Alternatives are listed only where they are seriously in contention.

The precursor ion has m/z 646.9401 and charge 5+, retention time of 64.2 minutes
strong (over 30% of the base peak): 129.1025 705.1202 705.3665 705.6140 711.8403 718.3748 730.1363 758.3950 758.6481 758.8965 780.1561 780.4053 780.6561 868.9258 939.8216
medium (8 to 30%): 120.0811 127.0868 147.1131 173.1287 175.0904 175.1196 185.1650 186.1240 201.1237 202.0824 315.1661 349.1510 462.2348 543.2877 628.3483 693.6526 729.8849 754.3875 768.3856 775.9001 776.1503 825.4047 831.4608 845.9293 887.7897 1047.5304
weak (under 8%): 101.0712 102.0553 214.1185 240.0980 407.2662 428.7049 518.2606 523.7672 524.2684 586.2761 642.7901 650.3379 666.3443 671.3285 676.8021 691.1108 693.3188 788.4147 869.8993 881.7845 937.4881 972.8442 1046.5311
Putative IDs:
  ISNVGVEQDKGVSVKDYLVDKLRPGDEDR | 90%
Elemental formula: C138H228N40O49
Calculated mass: 3229.6579 Da
Error: +1.9 ppm
Bonds covered: 9 of 28
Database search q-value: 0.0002
Order not shown by the fragments: I1-S2, G5-V6, E7-K15, Y17-L18, V19-D20, K21-D28
Identified fragments:
ion	m/z
imm Q	101.0712
imm E	102.0553
a2	173.1287
y1	175.1196
b2	201.1237
b3	315.1661
y9++	543.2877
y11++	650.3379
y13++	788.4147
y14++	845.9293
y23+++	887.7897
y25+++	939.8216
y26+++	972.8442

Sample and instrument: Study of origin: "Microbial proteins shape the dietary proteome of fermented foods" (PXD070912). Conditions of this sample: material: tempeh; extract: SDS lysate, S-Trap tryptic peptides. The protein sample was treated with trypsin for digestion. Mass spectrometer: Orbitrap Exploris 480. Fragmentation method: HCD.